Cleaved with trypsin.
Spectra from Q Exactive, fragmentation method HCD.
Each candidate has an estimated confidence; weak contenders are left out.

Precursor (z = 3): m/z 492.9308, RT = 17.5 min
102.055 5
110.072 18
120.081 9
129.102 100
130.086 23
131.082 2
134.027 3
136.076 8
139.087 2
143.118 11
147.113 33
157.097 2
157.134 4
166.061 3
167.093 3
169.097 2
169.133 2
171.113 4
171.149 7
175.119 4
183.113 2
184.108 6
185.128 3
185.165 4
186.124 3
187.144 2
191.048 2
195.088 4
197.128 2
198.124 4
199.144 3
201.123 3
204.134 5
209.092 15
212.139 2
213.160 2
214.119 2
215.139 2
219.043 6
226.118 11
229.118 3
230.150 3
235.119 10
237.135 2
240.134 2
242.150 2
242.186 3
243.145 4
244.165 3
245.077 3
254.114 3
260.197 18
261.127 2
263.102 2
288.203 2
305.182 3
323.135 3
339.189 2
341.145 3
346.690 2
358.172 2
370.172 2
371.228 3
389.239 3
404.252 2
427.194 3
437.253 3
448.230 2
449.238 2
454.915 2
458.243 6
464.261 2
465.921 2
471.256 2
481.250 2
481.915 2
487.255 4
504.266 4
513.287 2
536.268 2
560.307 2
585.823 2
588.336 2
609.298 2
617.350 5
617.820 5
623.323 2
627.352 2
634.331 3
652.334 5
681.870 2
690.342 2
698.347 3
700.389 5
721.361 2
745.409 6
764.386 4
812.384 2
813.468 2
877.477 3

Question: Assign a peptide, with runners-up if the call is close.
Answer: NKDNKLM(+15.99)IDEIK (99%)

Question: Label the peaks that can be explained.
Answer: 102.055 (imm E), 129.102 (y1-H2O+), 130.086 (y1-NH3+), 147.113 (y1+), 226.118 (b2-NH3+), 242.186 (y2-H2O+), 243.145 (b2+), 260.197 (y2+), 341.145 (b3-NH3+), 358.172 (b3+), 371.228 (y3-H2O+), 389.239 (y3+), 454.915 (y11+++), 471.256 (int(DNKL)), 504.266 (y4+), 560.307 (y9++), 585.823 (y10-CH4SO++), 609.298 (b10++), 617.350 (y5+), 617.820 (y10++), 681.870 (y11++), 700.389 (y6-CH4SO+), 764.386 (y6+), 813.468 (y7-CH4SO+), 877.477 (y7+)